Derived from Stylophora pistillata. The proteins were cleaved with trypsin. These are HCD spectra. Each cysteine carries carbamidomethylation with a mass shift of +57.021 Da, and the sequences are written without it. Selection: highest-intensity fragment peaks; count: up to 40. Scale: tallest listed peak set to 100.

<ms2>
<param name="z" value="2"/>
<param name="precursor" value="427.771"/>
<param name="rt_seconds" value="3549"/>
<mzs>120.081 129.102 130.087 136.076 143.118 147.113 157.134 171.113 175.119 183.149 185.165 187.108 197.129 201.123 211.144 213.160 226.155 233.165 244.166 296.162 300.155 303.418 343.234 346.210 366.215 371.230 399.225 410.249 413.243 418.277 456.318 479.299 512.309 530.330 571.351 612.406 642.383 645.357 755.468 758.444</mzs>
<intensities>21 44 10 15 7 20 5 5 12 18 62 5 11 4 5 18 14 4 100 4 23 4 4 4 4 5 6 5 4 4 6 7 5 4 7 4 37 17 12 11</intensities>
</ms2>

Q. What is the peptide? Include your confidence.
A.
#1 VLADLVPK (confidence 0.99)

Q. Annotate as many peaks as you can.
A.
y1-H2O+: 129.102
y1-NH3+: 130.087
y1+: 147.113
a2+: 185.165
VP internal: 197.129
b2+: 213.160
y2-H2O+: 226.155
y2+: 244.166
LAD internal: 300.155
y3+: 343.234
a4+: 371.230
b4+: 399.225
LADL internal: 413.243
y4+: 456.318
b5+: 512.309
y5+: 571.351
y6+: 642.383
y7+: 755.468

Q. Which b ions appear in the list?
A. b2, b4 and b5.

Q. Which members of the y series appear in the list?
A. y1, y2, y3, y4, y5, y6 and y7.